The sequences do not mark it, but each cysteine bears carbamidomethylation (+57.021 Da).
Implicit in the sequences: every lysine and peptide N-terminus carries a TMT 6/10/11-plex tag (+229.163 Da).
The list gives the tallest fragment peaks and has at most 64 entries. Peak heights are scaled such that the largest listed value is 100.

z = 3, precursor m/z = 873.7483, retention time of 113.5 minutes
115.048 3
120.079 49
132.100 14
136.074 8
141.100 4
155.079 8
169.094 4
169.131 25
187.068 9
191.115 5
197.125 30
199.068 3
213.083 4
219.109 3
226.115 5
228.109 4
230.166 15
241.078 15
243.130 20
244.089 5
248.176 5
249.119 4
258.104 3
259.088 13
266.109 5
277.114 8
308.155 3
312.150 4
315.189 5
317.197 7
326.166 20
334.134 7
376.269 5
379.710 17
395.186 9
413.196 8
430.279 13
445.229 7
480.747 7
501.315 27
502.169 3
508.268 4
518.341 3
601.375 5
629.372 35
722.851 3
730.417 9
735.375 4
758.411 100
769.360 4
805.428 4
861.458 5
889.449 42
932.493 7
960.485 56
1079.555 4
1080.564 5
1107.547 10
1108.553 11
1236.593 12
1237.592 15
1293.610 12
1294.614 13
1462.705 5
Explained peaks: 132.100 y1 +I, 317.197 b1 +S, 430.279 b2 +L, 501.315 b3 +A, 629.372 b4 +Q, 758.411 b5 +E, 889.449 b6 +M, 960.485 b7 +A, 1107.547 b8 +F, 1236.593 b9 +E, 1293.610 b10 +G, 243.130 y2-18, 601.375 a4, 730.417 a5, 861.458 a6, 932.493 a7, 1079.555 a8, 115.048 int. GG, 141.100 int. PA-28, 155.079 int. GP, 169.094 int. PA, 169.131 int. PV-28, 187.068 int. EG, 191.115 int. AF-28, 197.125 int. PV, 219.109 int. AF, 226.115 int. GPA, 241.078 int. EE-18, 244.089 int. GGE, 249.119 int. FE-28, 258.104 int. QE, 259.088 int. EE, 277.114 int. FE, 308.155 int. PVE-18, 326.166 int. PVE, 334.134 int. FEG, 413.196 int. PVES, 120.079 immonium F, 230.166 whole tag, 1080.564 a8 13C, 1108.553 b8 13C, 1237.592 b9 13C, 1294.614 b10 13C
Peptide candidates:
1. SLAQEMAFEGPAPVESLGGEEEI (confidence 0.90)
PTMs: only the fixed ones
Calculated mass: 2618.2625 Da
Mass error: -15.0 ppm
Bonds covered: 11 of 22
Protein match: Dickkopf-related protein 3 (Dkk3, Q9QUN9)
Neutral mass: 2618.223 Da
Residues the ladder does not order: P11-E22

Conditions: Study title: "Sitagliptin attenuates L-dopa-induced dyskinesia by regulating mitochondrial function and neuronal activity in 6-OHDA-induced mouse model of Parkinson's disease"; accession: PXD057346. Sampled organism(s): Mus musculus. Conditions of this sample: run type: fraction series; material: striatum; mixed conditions: vehicle + L-dopa and sitagliptin + L-dopa; fraction: fraction 03. The proteins had been digested by trypsin. Acquisition: HCD on Orbitrap Exploris 240.